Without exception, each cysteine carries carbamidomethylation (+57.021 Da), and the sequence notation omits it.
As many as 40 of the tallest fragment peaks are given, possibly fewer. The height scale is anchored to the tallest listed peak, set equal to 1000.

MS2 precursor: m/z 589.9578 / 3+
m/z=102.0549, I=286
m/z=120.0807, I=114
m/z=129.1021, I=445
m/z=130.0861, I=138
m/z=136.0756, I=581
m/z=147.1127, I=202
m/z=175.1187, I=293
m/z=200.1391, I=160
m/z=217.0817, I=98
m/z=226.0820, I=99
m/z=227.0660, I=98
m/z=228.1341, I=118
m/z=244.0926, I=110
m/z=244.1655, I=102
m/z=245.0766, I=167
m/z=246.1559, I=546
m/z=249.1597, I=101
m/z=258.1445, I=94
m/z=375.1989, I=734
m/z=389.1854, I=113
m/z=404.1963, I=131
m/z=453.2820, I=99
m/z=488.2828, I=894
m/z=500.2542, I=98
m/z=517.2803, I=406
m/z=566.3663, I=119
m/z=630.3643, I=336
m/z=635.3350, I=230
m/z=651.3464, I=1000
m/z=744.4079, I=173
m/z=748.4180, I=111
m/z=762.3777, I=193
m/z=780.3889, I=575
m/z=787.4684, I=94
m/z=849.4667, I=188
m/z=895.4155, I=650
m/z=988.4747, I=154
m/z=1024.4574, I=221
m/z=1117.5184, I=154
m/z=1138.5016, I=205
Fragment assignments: y5 651.3464, y4 488.2828, y3 375.1989, y7 895.4155, immonium Y 136.0756, y6 780.3889, y2 246.1559, b4 517.2803, b5 630.3643, y1 175.1187, immonium E 102.0549, y8 1024.4574, y9 1138.5016, y6-H2O 762.3777, b6 744.4079, int. ED 245.0766, int. LN-CO 200.1391, b8 988.4747, b9 1117.5184, b3 404.1963, b5-CH4SO 566.3663, int. LN 228.1341, int. M[Oxidation]QL 389.1854, int. NE 244.0926, b4-CH4SO 453.2820, int. NE-H2O 226.0820, int. ED-H2O 227.0660, b4-NH3 500.2542, int. ED-CO 217.0817
Leading candidate: KM[Oxidation]QLLNEDEYIEAR
Certainty: very high, 99%
PTMs: oxidation on M2
Elemental formula: C75H122N20O27S
Error: +0.4 ppm
Explained intensity: 83%
Observed mass: 1766.852 Da
Stretches of unproven order: K1-Q3

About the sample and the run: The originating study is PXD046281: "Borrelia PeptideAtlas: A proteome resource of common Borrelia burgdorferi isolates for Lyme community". The sample was taken from Borreliella burgdorferi. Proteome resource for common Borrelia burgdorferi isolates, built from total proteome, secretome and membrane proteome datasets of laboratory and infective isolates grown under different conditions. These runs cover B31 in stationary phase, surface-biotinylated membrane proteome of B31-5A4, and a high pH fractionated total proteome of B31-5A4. Sample details: run type: fraction series; strain: B31-5A4; extract: total proteome, high pH reversed-phase fractionation; fraction: fraction 11.